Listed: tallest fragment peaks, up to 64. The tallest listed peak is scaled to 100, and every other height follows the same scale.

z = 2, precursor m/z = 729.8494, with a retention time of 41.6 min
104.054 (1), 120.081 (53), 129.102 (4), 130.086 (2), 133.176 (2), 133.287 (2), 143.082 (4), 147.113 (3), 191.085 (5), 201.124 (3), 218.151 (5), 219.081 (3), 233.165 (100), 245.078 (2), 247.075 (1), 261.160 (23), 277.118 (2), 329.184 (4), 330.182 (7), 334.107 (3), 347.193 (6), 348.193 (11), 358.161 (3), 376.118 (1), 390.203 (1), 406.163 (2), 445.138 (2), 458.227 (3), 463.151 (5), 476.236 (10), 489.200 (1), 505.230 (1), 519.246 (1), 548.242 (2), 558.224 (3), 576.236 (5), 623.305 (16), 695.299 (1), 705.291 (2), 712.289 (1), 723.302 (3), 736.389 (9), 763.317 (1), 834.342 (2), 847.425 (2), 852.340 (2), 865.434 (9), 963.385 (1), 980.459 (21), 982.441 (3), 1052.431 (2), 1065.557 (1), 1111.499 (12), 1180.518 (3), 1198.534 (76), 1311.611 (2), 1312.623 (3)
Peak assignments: y1 147.113, y2 218.151, y3 347.193, y4 476.236, y5 623.305, y6 736.389, y7 865.434, y8 980.459, y9 1111.499, y10 1198.534, y11 1311.611, b2 261.160, b3 348.193, b6 723.302, y1-H2O 129.102, y1-NH3 130.086, y2-NH3 201.124, y3-H2O 329.184, y4-H2O 458.227, y7-H2O 847.425, y10-H2O 1180.518, b3-H2O 330.182, b6-H2O 705.291, a2 233.165, int(SM-CO) 191.085, int(SM) 219.081, int(DE) 245.078, int(MD) 247.075, int(FE) 277.118, int(SMD) 334.107, int(DEL) 358.161, int(MDE) 376.118, int(ELF) 390.203, int(FEE) 406.163, int(SMDE) 463.151, int(MDEL) 489.200, int(DELF) 505.230, int(ELFE) 519.246, M immonium 104.054, F immonium 120.081, y11 13C 1312.623
Likeliest peptide: FISMDELFEEAK (confidence 0.99)
Chemical formula: C66H99N13O22S; Calculated mass: 1457.6748 Da; Matched intensity: 93%; Bond coverage: 11 of 11; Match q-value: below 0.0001; Protein match: Arginine--tRNA ligase (argS, Q6LYG5); Measured neutral mass: 1457.684 Da; Order not shown by the fragments: none

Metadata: The study's record names Nitratidesulfovibrio vulgaris str. Hildenborough and Methanococcus maripaludis S2. The sample: treatment: monoculture; material: whole cells; medium: CCMA medium, anaerobic, 37 °C; time: stationary phase. Protease for the digest: trypsin. Measured on Orbitrap Exploris 480 (HCD).